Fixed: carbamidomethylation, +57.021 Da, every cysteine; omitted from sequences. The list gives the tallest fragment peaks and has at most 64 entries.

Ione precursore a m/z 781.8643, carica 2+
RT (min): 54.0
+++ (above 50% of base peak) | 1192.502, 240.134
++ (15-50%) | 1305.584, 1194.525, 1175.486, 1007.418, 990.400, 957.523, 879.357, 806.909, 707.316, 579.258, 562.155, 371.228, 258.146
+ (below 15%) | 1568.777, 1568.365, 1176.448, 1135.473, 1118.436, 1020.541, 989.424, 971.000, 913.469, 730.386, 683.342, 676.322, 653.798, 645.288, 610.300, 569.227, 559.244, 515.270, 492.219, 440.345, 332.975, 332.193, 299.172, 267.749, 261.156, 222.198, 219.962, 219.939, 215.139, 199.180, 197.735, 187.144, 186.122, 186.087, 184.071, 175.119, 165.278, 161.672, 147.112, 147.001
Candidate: [+43.0058]-TIIGQQGDQSCANK
Match probability: 99%
Modifications: carbamylation on the N-terminus
Calculated monoisotopic mass: 1561.7155 Da
Intensity explained: 65%
Bonds covered: 11 of 13
Species: Homo sapiens
Order not fixed by the main ion series: T1-I2, G7-D8
Fragment annotation:
147.112: y1
186.087: int GQ
240.134: b2-H2O
258.146: b2
261.156: y2
299.172: int IGQ
332.193: y3
371.228: b3
492.219: y4
559.244: y10-H2O^2
579.258: y5
707.316: y6
879.357: y8
989.424: y9-H2O
990.400: y9-NH3
1007.418: y9
1118.436: y10-NH3
1135.473: y10
1175.486: y11-NH3
1192.502: y11
1305.584: y12

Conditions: Taxon: Homo sapiens. Sample details: strain: NB4; material: cells; medium: RPMI-1640; method: label-free nanoLC-MS/MS, Q Exactive, Top10 HCD. Enzyme: trypsin. MS/MS fragmentation: HCD.